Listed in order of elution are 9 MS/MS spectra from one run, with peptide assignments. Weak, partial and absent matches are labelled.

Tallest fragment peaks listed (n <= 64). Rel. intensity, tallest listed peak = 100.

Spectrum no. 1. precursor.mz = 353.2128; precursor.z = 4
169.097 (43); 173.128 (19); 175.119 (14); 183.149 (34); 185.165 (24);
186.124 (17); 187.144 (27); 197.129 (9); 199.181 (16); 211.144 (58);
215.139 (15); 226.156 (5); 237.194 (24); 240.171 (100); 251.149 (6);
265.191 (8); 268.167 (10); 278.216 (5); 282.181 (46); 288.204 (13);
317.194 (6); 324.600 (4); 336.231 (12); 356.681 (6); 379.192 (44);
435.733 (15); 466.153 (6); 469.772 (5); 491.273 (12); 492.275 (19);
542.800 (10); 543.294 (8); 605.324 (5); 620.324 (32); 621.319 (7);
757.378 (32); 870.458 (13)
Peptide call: ILVTLLHEMK(cam)R (moderate); alternatively ILVTLLHEM(cam)KR (very weak)
Same sequence; the site is what is uncertain.
Marked peaks (top candidate):
175.119  y1
199.181  a2
379.192  y5++
435.733  y6++
491.273  y3
492.275  y7++
542.800  y8++
620.324  y4
757.378  y5
870.458  y6

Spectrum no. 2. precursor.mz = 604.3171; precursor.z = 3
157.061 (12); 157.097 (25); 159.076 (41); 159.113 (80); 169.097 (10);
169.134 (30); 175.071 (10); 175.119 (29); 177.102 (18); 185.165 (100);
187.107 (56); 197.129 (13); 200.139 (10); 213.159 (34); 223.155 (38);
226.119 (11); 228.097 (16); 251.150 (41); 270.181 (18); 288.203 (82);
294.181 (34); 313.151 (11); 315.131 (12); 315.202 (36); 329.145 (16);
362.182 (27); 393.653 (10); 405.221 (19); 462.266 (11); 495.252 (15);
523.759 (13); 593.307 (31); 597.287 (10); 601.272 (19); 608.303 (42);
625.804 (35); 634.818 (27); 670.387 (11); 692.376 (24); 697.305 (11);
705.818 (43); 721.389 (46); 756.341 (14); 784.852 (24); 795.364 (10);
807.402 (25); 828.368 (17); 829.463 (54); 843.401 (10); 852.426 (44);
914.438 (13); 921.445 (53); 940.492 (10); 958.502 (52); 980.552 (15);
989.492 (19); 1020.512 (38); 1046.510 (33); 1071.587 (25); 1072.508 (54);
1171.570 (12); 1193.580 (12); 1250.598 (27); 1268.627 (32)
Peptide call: LVGVSSPVGTAELHEMK(cam) (moderate)
Marked peaks:
185.165  a2
187.107  y1-NH3
213.159  b2
270.181  b3
601.272  y4
634.818  y11++
843.401  y6
914.438  y7
1072.508  y9
1171.570  y10
1268.627  y11

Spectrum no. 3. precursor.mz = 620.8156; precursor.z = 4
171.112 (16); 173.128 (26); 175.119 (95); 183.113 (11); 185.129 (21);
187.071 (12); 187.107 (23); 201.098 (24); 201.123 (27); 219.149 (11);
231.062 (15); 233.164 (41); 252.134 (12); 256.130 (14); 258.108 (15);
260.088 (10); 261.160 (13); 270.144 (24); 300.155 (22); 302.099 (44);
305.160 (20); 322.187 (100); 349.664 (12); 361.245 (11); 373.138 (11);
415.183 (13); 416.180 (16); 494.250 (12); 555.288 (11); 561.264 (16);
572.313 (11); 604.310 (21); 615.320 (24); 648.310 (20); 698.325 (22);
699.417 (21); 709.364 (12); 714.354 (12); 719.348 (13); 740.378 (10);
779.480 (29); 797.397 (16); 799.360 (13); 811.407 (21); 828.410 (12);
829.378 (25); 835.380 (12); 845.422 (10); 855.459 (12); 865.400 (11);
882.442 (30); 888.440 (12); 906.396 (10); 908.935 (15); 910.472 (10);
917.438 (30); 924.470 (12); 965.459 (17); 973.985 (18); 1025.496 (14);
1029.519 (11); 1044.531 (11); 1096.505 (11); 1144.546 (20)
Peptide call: LSSVFISNTNHEEN(deam)QPAHLTLK (weak); alternatively LSSVFISN(deam)TNHEENQPAHLTLK (very weak); alternatively LSSVFISNTN(deam)HEENQPAHLTLK (very weak); alternatively LSSVFISNTNHEENQ(deam)PAHLTLK (very weak)
Same sequence; the site is what is uncertain.
Marked peaks (top candidate):
173.128  a2
183.113  b2-H2O
201.123  b2
270.144  b3-H2O
361.245  y3
709.364  y12++
779.480  y7
908.935  y16-NH3++
917.438  y16++
973.985  y17++

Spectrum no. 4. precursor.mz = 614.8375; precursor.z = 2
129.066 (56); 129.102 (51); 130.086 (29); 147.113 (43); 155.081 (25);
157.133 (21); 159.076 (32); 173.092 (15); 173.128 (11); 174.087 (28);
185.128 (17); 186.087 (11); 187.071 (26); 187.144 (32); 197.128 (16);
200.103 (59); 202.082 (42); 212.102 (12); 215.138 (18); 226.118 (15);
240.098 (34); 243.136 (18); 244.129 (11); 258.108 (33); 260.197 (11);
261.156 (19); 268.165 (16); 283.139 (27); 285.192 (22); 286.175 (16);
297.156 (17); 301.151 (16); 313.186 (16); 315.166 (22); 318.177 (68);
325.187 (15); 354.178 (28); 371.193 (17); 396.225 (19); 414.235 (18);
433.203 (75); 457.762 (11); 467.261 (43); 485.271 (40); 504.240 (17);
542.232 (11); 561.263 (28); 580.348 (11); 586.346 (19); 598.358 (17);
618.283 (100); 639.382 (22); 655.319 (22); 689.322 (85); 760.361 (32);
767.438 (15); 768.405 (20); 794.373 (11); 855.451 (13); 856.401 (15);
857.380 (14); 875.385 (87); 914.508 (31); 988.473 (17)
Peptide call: NSLFQHELIK (very strong)
Marked peaks:
129.102  y1-H2O
130.086  y1-NH3
147.113  y1
174.087  a2
202.082  b2
260.197  y2
297.156  b3-H2O
315.166  b3
457.762  y7++
639.382  y5
767.438  y6
856.401  b7
914.508  y7

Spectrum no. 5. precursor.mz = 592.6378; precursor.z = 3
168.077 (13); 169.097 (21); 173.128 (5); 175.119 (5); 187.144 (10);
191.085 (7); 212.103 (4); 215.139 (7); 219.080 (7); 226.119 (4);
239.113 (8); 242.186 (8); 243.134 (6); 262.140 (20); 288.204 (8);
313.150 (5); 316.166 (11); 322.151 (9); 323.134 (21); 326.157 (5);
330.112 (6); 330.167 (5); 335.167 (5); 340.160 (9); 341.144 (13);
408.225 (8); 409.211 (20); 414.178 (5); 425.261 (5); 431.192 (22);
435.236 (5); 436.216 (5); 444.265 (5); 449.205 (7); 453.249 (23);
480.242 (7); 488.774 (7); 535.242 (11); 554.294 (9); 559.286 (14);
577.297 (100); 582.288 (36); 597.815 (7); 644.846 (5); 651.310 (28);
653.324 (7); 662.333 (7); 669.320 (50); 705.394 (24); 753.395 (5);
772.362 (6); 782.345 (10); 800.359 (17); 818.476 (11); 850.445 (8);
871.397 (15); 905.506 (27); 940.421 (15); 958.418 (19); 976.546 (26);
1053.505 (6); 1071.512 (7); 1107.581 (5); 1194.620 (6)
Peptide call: QGAT(-h2o)LESMASLKPAFDK (moderate)
Marked peaks:
168.077  b2-H2O
169.097  internal-PA
191.085  internal-SM-CO
212.103  internal-GAT(-h2o)
215.139  internal-LE-CO
219.080  internal-SM
239.113  b3-H2O
242.186  internal-LK
243.134  internal-LE
262.140  y2
316.166  internal-PAF
322.151  b4-H2O
323.134  b4-NH3
330.167  internal-LES
340.160  b4
409.211  y3
431.192  internal-PAFD
435.236  b5-H2O
436.216  b5-NH3
453.249  b5
480.242  y4
488.774  y9++
554.294  y10++
559.286  y5-H2O
577.297  y5
582.288  b6
597.815  y11++
651.310  b7-H2O
653.324  y12-H2O++
662.333  y12++
669.320  b7
705.394  y6
772.362  a8
782.345  b8-H2O
800.359  b8
818.476  y7
871.397  b9
905.506  y8
940.421  b10-H2O
958.418  b10
976.546  y9
1053.505  b11-H2O
1071.512  b11
1107.581  y10
1194.620  y11

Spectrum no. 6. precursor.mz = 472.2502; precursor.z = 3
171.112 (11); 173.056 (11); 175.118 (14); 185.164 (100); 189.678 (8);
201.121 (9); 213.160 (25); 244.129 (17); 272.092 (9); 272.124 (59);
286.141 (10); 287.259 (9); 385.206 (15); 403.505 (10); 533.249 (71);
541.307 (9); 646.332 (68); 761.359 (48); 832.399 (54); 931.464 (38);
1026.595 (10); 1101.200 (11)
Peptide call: LVDGVVADIMT(-h2o)SGR (weak); alternatively LVDGVVADIMTS(-h2o)GR (weak)
Same sequence; the site is what is uncertain.
Marked peaks (top candidate):
171.112  internal-VA
173.056  internal-DG
175.118  y1
185.164  a2
213.160  b2
272.124  internal-VDG
286.141  internal-VAD
385.206  b4
533.249  y5
646.332  y6
761.359  y7
832.399  y8
931.464  y9

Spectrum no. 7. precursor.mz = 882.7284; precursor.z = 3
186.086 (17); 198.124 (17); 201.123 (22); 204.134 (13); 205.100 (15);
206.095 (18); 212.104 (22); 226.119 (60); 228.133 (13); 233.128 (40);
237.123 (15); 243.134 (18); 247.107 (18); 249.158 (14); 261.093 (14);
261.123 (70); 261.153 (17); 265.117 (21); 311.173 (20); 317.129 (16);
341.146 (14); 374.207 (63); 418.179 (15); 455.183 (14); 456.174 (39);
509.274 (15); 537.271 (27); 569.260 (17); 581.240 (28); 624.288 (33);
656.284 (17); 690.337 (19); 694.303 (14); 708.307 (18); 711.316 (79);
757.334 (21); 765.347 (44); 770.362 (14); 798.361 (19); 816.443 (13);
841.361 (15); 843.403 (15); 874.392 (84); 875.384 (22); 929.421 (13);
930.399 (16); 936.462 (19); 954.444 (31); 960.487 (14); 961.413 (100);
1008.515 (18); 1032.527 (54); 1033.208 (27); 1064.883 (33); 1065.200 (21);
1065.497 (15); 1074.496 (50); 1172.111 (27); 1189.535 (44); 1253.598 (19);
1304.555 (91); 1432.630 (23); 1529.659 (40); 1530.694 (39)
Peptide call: YTMGQPYIYPQN(deam)DLSYSGNFMR (very strong)
Marked peaks:
186.086  internal-GQ
198.124  internal-QP-CO
201.123  internal-LS
226.119  internal-QP
233.128  internal-PY-CO
237.123  a2
247.107  b2-H2O
261.123  internal-PY
265.117  b2
317.129  internal-MGQ
341.146  internal-PQN(deam)
374.207  internal-PYI
456.174  internal-PQN(deam)D
537.271  internal-PYIY
569.260  internal-PQN(deam)DL
581.240  b5
624.288  y5
656.284  internal-PQN(deam)DLS
694.303  y6-NH3
708.307  y12-NH3++
711.316  y6
765.347  y13++
841.361  b7
874.392  y7
954.444  b8
961.413  y8
1074.496  y9
1189.535  y10
1304.555  y11
1432.630  y12
1529.659  y13

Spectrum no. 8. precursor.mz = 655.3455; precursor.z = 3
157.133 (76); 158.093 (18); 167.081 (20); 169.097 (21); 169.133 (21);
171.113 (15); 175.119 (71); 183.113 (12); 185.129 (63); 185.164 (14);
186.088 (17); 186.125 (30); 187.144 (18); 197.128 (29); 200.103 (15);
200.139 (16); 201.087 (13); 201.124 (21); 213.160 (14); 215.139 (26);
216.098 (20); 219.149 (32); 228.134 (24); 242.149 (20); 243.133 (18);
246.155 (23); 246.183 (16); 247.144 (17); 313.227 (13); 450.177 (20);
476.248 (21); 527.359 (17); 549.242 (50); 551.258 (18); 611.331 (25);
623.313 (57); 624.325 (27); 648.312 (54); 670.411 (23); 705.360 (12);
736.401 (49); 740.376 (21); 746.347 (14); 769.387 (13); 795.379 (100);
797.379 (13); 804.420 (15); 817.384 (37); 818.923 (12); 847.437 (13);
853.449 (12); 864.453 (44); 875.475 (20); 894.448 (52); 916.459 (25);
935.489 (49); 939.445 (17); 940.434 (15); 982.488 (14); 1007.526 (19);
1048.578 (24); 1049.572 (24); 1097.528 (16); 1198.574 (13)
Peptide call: MK(cam)SVDQAVLAQLFTEAR (weak); alternatively (cam)-MKSVDQAVLAQLFTEAR (very weak)
Same sequence; the site is what is uncertain.
Marked peaks (top candidate):
158.093  y1-NH3
175.119  y1
243.133  b4-H2O++
246.155  y2
476.248  y4
623.313  y5
736.401  y6
746.347  b6
817.384  b7
847.437  y7-NH3
864.453  y7
916.459  b8
935.489  y8
1048.578  y9
1049.572  y9 iso1

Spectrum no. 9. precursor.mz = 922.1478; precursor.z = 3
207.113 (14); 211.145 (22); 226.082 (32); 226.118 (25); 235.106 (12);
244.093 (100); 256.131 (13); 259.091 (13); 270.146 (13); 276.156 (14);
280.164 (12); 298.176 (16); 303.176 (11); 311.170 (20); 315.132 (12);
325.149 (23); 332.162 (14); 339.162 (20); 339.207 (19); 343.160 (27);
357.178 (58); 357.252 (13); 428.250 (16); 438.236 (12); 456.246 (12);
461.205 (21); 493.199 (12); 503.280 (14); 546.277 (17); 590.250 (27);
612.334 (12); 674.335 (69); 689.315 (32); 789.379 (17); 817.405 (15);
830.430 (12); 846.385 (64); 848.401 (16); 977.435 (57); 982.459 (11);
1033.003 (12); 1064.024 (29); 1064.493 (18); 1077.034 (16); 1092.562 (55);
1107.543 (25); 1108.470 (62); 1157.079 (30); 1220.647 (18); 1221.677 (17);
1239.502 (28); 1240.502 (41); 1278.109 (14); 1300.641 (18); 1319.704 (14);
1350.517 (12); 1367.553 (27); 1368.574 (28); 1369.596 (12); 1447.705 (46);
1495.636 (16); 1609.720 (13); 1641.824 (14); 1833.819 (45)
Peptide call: ENIIAAAQAGAN(deam)GYVVKPFTAATLDEK as its M+1 isotope (strong)
Marked peaks:
226.082  b2-H2O
244.093  b2
276.156  y2
315.132  internal-AGAN(deam)
339.162  b3-H2O
357.178  b3
612.334  b6
830.430  y8-H2O
1092.562  y10
1107.543  b12-H2O
1220.647  y11
1300.641  b26-NH3++
1319.704  y12

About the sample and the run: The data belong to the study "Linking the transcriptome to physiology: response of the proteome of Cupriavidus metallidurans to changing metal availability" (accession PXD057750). Taxonomy: Cupriavidus metallidurans CH34. Conditions of this sample: medium: Tris-buffered mineral salt medium with sodium gluconate. Protein digestion was performed with trypsin. The measurements used Orbitrap Exploris 480 as the mass spectrometer and HCD for fragmentation.